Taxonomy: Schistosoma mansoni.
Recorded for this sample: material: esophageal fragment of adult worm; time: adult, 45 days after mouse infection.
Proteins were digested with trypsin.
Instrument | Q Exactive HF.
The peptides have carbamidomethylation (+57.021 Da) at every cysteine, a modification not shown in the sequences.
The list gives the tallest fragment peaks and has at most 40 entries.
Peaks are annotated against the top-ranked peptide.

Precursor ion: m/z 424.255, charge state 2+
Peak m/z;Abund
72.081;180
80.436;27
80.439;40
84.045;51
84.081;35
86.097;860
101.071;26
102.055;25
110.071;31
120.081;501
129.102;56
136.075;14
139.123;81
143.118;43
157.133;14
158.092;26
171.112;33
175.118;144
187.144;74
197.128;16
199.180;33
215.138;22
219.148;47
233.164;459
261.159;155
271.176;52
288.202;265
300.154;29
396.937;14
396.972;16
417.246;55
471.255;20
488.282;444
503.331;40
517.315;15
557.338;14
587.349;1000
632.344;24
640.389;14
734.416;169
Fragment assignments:
* 175.12 = y1
* 288.20 = y2
* 417.25 = y3
* 488.28 = y4
* 587.35 = y5
* 734.42 = y6
* 261.16 = b2
* 158.09 = y1-NH3
* 271.18 = y2-NH3
* 471.26 = y4-NH3
* 233.16 = a2
* 143.12 = int(VA-CO)
* 171.11 = int(VA)
* 300.15 = int(VAE)
* 72.08 = immonium V
* 84.05 = immonium E-H2O
* 86.10 = immonium L/I
* 102.06 = immonium E
* 120.08 = immonium F
Call: LFVAEIR [0.99]
Modified residues: none | Share of listed intensity explained: 87% | Bond coverage: 6 of 6